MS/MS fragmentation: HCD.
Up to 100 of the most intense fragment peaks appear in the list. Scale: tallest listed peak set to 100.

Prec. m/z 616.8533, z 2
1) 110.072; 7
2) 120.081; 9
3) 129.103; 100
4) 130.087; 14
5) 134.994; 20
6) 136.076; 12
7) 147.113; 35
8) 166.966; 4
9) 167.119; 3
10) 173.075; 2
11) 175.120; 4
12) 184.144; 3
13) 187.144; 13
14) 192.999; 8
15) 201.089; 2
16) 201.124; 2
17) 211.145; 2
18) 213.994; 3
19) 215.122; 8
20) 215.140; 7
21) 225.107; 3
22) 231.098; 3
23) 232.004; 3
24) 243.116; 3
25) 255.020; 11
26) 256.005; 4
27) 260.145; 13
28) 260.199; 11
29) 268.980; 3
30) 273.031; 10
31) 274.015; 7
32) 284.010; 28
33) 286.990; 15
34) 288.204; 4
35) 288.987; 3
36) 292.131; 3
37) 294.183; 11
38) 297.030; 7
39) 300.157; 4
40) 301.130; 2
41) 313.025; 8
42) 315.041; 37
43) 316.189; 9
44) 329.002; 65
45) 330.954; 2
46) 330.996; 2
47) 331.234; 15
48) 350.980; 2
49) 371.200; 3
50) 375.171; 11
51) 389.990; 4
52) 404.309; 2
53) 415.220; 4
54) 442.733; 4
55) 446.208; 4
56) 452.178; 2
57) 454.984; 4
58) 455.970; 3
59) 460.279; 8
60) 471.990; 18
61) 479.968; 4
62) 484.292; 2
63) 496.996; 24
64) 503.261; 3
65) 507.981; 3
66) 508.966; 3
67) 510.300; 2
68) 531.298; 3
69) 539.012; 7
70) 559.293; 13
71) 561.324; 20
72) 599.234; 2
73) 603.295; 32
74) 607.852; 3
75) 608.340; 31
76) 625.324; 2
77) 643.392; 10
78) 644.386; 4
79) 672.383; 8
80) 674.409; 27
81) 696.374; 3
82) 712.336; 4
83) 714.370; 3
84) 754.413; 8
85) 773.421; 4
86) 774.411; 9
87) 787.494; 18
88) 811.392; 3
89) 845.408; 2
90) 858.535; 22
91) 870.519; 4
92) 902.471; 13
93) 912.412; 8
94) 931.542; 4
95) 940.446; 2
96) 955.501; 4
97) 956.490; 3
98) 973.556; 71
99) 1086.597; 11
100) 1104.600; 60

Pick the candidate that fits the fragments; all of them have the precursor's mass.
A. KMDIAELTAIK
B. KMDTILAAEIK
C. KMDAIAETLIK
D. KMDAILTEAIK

(D)

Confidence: 0.99
Marked peaks:
  129.103 y1-H2O
  973.556 y9
  1104.600 y10
  147.113 y1
  608.340 precursor-NH3 2+
  674.409 y6
  858.535 y8
  561.324 y5
  787.494 y7
  331.234 y3
  130.087 y1-NH3
  559.293 b5
  902.471 b8
  260.145 b2
  375.171 b3
  260.199 y2
  1086.597 b10
  460.279 y4
  672.383 b6
  300.157 int DAI
  446.208 b4
  955.501 b9-H2O
  644.386 a6
  442.733 b8-H2O 2+
  773.421 b7
  415.220 int LTEA
  243.116 b2-NH3
  531.298 a5
  607.852 precursor-H2O 2+
  956.490 b9-NH3